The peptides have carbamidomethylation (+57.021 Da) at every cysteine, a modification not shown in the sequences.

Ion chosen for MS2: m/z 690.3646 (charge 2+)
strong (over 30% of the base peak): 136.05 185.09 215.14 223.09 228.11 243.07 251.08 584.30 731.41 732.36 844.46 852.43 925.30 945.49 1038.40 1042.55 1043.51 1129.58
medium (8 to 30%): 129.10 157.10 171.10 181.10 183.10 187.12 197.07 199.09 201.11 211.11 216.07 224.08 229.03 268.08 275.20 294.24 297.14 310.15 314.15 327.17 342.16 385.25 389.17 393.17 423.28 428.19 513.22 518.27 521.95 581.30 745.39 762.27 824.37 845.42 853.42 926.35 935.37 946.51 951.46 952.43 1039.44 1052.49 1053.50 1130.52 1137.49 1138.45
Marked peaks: 185.09 -> y1 +R[Label:13C(6)15N(4)]; 385.25 -> y3 +TV; 513.22 -> y4 +Q; 584.30 -> y5 +A; 731.41 -> y6 +F; 844.46 -> y7 +L; 945.49 -> y8 +T; 1042.55 -> y9 +P; 521.95 -> y9²⁺; 1129.58 -> y10 +S; 251.08 -> b2 +SY; 518.27 -> b5-H2O; 223.09 -> a2; 310.15 -> a3; 136.05 -> imm. Y; 732.36 -> y6 M+1; 845.42 -> y7 M+1; 946.51 -> y8 M+1; 1043.51 -> y9 M+1; 1130.52 -> y10 M+1
Possible identities:
1. SYSPTLFAQTVR[Label:13C(6)15N(4)] [0.99]
Formula: C56[13C]6H96N12[15N]4O19 | Calculated monoisotopic mass: 1378.7120 Da | Matched intensity: 46% | Bond coverage: 9 of 11 | Source protein: Ubiquitin conjugation factor E4 A (UBE4A, Q14139) | Position in protein: 938-949 | Taxon: Homo sapiens | Precursor neutral mass: 1378.715 Da

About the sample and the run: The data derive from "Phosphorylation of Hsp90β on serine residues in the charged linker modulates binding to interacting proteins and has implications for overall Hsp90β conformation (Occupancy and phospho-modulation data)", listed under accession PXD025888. This one is from Homo sapiens. Which instrument? Orbitrap Fusion. Fragment m/z values are accurate only to about 0.5.